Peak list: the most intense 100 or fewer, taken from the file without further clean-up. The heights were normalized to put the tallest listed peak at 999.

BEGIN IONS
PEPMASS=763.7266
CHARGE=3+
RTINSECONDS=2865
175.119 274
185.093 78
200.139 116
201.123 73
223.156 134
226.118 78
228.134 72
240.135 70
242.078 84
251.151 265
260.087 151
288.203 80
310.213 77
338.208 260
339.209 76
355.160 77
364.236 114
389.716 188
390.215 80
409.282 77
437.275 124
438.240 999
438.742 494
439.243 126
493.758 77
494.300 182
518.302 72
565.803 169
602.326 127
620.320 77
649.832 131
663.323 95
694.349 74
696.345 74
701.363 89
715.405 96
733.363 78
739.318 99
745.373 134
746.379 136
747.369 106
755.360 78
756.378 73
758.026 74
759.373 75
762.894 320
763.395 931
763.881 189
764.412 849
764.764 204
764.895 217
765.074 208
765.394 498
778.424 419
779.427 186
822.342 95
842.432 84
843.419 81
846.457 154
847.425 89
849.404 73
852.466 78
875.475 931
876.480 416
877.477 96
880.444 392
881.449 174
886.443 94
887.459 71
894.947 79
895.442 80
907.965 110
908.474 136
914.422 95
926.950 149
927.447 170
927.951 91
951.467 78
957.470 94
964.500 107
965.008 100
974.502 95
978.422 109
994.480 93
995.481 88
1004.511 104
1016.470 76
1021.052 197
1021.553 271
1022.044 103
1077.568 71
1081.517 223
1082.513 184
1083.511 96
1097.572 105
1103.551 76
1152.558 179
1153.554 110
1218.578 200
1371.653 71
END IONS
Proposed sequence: [Gln->pyro-Glu]-QLIVGVNKM[Oxidation]DSTEPPYSQKR (90%)
Modifications: cyclisation to pyroglutamate on the N-terminus and oxidation on M9 | Theoretical neutral mass: 2288.1471 Da | Precursor error: +4.8 ppm | Backbone bonds with an ion: 9 of 19 | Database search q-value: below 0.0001 | Neutral mass: 2288.158 Da | Order not fixed by the main ion series: Q1-I3, V6-D10, S11-T12, P15-Y16, S17-K19
Peak labels: 175.12 is y1; 310.21 is a3; 338.21 is b3; 339.21 is b3 iso1; 389.72 is y6²⁺; 390.22 is y6²⁺ iso1; 409.28 is a4; 437.28 is b4; 438.24 is y7²⁺; 438.74 is y7²⁺ iso1; 439.24 is y7²⁺ iso2; 493.76 is y8-H2O²⁺; 494.30 is b5; 518.30 is y4; 701.36 is internal PPYSQK; 747.37 is b14-H2O²⁺; 756.38 is b14²⁺; 778.42 is y6; 779.43 is y6 iso1; 875.48 is y7; 876.48 is y7 iso1; 877.48 is y7 iso2; 886.44 is b16²⁺; 894.95 is y16-CH4SO²⁺; 895.44 is y16-CH4SO²⁺ iso1; 926.95 is y16²⁺; 927.45 is y16²⁺ iso1; 927.95 is y16²⁺ iso2; 1004.51 is y8; 1097.57 is b10

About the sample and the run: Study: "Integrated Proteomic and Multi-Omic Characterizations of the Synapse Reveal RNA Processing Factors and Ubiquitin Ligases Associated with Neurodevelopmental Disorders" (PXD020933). Organisms in this study: Homo sapiens and Mus musculus. Digestion protease: trypsin. Mass spectrometer Q Exactive, fragmentation HCD.